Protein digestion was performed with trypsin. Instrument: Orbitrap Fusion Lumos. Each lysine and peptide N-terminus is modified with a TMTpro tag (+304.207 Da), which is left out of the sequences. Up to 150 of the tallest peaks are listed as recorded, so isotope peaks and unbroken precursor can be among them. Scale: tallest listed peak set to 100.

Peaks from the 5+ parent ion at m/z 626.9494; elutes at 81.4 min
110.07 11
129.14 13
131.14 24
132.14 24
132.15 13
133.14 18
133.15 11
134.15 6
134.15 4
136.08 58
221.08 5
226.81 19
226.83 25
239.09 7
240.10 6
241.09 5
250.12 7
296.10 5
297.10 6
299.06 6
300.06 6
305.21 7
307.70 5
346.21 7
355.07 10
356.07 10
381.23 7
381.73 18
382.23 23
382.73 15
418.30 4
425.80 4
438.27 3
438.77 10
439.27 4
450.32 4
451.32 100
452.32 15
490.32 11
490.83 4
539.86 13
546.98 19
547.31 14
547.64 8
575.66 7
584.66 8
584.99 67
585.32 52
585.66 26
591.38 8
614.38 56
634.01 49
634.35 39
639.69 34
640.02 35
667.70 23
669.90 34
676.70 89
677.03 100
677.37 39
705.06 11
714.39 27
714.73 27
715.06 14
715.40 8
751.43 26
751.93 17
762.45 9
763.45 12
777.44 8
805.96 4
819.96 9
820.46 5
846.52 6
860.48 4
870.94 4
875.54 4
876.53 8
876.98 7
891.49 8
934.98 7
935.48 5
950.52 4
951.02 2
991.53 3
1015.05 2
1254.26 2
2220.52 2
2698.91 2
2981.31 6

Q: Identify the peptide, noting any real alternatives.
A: LKEVMEYHNFQLVNYYK, 99%

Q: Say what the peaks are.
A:
110.07  imm(H)
129.14  reporter ion
131.14  reporter ion
132.14  reporter ion
132.15  reporter ion
133.14  reporter ion
133.15  reporter ion
134.15  reporter ion
134.15  reporter ion
136.08  imm(Y)
305.21  cleaved tag
307.70  y(2)++
418.30  b(1)
425.80  b(2)++
451.32  y(1)
452.32  y(1) isotope
490.32  b(3)++
490.83  b(3)++ isotope
539.86  b(4)++
546.98  b(8)+++
547.31  b(8)+++ isotope
547.64  b(8)+++ 2nd isotope
584.99  b(9)+++
585.32  b(9)+++ isotope
585.66  b(9)+++ 2nd isotope
614.38  y(2)
634.01  b(10)+++
634.35  b(10)+++ isotope
669.90  b(6)++
676.70  b(11)+++
677.03  b(11)+++ isotope
677.37  b(11)+++ 2nd isotope
714.39  b(12)+++
714.73  b(12)+++ isotope
715.06  b(12)+++ 2nd isotope
715.40  b(12)+++ 3rd isotope
751.43  b(7)++
751.93  b(7)++ isotope
777.44  y(3)
819.96  b(8)++
820.46  b(8)++ isotope
876.98  b(9)++
891.49  y(4)
950.52  b(10)++
951.02  b(10)++ isotope